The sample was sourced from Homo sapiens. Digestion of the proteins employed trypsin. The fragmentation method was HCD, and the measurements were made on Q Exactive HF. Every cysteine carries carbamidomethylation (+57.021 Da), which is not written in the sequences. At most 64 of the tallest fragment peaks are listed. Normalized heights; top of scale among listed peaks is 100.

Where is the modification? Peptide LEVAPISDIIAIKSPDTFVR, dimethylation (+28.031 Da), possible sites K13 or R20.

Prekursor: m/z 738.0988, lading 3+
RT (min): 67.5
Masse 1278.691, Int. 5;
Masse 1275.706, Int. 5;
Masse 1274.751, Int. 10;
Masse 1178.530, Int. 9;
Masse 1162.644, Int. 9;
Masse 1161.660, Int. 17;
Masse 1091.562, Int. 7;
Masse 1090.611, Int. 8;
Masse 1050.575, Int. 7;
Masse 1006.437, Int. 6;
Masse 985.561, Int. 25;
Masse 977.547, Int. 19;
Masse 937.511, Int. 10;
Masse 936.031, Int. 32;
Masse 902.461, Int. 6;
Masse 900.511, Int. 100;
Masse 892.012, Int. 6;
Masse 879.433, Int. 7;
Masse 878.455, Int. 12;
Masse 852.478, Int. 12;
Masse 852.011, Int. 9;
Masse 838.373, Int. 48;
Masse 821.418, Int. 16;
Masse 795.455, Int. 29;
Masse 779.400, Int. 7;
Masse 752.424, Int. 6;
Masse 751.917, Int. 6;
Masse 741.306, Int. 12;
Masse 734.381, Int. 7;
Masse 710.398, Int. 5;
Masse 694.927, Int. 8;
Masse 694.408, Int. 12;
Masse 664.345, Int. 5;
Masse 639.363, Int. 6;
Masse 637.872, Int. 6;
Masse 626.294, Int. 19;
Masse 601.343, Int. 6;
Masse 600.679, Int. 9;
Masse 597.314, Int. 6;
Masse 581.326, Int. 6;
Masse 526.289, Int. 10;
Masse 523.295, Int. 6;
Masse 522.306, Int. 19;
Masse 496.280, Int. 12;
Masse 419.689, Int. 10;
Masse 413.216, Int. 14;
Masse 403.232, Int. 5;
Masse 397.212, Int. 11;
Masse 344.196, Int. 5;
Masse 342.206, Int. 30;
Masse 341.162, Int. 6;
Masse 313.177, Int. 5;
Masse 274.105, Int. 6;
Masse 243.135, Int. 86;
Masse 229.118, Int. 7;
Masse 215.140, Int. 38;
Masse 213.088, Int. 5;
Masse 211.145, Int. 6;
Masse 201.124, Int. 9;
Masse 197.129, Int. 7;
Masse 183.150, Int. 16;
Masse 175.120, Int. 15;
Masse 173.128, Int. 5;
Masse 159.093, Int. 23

The peptide is LEVAPISDIIAIK[Dimethyl]SPDTFVR, with the modification on K13. The site that agrees with y1 at 175.120, y4 at 522.306 and y7 at 821.418 is K13 and not R20.

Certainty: strong, 90%
Fragment ions: 173.128 is IS-28 internal | 175.120 is y1 | 183.150 is PI-28 internal | 201.124 is IS internal | 211.145 is PI internal | 213.088 is PD internal | 215.140 is a2 | 229.118 is EV internal | 243.135 is b2 | 342.206 is b3 | 522.306 is y4 | 526.289 is PISDI internal | 581.326 is y10^2 | 637.872 is y11^2 | 694.408 is y12^2 | 710.398 is b7 | 734.381 is y6 | 795.455 is y14^2 | 821.418 is y7 | 892.012 is y16-17^2 | 900.511 is y16^2 | 936.031 is y17^2 | 977.547 is y8 | 985.561 is y18^2 | 1090.611 is y9 | 1161.660 is y10 | 1274.751 is y11